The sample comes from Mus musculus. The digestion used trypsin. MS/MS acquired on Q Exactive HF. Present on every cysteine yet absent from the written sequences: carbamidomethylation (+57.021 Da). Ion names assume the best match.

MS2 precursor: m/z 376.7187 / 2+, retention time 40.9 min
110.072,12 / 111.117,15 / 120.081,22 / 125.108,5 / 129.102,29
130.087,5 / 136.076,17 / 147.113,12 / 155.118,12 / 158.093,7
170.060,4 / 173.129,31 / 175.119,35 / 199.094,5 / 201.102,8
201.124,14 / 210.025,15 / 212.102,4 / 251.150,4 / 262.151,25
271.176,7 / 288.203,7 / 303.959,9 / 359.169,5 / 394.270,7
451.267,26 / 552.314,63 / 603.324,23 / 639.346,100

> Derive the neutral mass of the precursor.
A neutral mass of 751.423 Da follows from (m/z − 1.00728) × 2.

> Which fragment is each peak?
y1-H2O	129.102
y1-NH3	130.087
y1	147.113
a2	173.129
b2	201.124
int(PN)	212.102
y5	552.314
y6	639.346

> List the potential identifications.
LSPNPPK (0.85)

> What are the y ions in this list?
y1, y5 and y6.